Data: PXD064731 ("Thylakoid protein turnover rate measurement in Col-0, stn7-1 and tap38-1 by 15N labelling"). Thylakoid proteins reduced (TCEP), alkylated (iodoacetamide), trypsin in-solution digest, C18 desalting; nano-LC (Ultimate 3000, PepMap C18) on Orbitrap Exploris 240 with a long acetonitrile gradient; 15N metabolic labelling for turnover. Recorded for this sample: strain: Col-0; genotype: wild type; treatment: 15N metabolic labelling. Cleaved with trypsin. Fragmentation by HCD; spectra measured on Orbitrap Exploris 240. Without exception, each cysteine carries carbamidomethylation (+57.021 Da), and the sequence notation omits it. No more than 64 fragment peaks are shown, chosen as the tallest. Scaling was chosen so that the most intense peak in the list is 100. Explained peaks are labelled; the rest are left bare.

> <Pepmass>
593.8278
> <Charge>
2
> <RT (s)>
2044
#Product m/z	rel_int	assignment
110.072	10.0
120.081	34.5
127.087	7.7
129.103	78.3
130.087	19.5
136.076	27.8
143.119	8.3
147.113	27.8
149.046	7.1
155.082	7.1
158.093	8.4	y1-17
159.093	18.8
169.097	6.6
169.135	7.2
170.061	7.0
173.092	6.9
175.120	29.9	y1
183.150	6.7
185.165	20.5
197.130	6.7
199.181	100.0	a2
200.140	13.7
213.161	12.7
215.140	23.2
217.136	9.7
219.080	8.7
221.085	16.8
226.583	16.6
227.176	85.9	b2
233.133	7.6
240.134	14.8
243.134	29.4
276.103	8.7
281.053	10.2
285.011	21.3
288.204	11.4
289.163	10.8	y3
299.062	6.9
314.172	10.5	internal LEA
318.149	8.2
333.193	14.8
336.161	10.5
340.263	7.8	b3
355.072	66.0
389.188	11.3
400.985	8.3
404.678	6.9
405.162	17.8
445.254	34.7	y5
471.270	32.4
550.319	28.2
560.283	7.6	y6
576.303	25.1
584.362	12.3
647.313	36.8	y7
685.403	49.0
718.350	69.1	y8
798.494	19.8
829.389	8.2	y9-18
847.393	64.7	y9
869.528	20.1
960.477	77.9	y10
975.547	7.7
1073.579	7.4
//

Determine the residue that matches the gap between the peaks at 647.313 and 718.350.
The two peaks differ by 71.037; this matches alanine (A), residue mass 71.037.

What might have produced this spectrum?
LLLEASDGVGGR (confidence 99%)

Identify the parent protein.
FAD/NAD(P)-binding oxidoreductase family protein (F11F8_15, Q9SF45), residues 73 to 84; the same sequence is also encoded elsewhere (other genes: 1).

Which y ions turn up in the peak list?
y1, y3, y5, y6, y7, y8, y9 and y10.

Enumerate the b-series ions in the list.
b2 and b3.

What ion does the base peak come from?
m/z 199.181 is assigned as a2, that is, the first 2 residues (LL), charge 1+, minus CO.